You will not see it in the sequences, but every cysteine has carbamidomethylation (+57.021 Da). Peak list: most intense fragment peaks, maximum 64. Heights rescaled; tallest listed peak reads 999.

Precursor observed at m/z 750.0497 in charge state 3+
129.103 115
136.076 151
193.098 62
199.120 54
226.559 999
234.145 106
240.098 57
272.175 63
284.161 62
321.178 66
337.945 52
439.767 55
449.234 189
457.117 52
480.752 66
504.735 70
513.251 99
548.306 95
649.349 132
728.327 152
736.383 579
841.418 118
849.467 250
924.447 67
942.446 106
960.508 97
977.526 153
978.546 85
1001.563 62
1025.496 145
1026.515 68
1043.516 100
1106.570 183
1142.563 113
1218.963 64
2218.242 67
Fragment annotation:
234.145: y2+ +SK
321.178: y3+ +S
449.234: y4+ +Q
548.306: y5+ +V
649.349: y6+ +T
736.383: y7+ +S
849.467: y8+ +L
977.526: y9+ +Q
1106.570: y10+ +E
728.327: b6+
841.418: b7+ +I
942.446: b8+ +T
1043.516: b9+ +T
1142.563: b10+ +V
129.103: y1-H2O+
960.508: y9-NH3+
480.752: y9-NH3++
924.447: b8-H2O+
1025.496: b9-H2O+
513.251: b9-H2O++
136.076: imm(Y)
Likeliest peptide: SKGYEYITTVEQLSTVQSSK
Match confidence: near certain
PTMs: none
Molecular formula: C98H158N24O36
Monoisotopic mass: 2247.1271 Da
Mass error: +0.1 ppm
Matched intensity: 62%
Cleavages seen: 13 of 19
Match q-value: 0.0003
Observed mass: 2247.127 Da

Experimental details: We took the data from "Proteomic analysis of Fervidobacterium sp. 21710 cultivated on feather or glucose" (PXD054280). Peptides were generated by digestion with trypsin. The instrument in this experiment was Orbitrap Exploris 480.